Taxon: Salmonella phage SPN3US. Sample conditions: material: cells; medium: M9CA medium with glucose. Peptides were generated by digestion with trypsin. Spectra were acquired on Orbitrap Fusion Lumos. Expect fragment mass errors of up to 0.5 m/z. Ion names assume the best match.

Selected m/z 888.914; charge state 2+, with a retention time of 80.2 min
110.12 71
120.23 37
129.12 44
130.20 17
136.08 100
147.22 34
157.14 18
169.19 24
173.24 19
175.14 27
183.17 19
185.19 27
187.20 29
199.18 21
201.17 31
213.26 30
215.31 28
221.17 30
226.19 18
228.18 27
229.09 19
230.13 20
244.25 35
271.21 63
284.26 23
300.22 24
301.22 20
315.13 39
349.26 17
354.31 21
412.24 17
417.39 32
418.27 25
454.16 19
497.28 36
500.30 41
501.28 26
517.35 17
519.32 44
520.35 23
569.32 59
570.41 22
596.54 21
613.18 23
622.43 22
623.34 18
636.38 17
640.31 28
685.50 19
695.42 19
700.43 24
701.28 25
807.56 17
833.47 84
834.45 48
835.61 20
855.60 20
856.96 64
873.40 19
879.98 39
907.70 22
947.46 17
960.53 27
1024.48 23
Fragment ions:
- 271.21: y2 +HD
- 517.35: y4 +VM(+15.99)
- 1024.48: y8
- 833.47: y14++
- 213.26: b2 +(-17.03)-QT
- 569.32: b5 +LNE
- 640.31: b6 +A
- 622.43: b6-H2O
- 873.40: b8-NH3
- 185.19: a2
- 412.24: a4
- 879.98: p-H2O++
- 110.12: imm. H
- 570.41: b5 13C
First choice: (-17.03)-QTLNEAIHQLEVM(+15.99)HD - 99%
Elemental formula: C75H117N21O27S; Calculated monoisotopic mass: 1775.8148 Da; Matched intensity: 27%; Backbone bonds with an ion: 7 of 14; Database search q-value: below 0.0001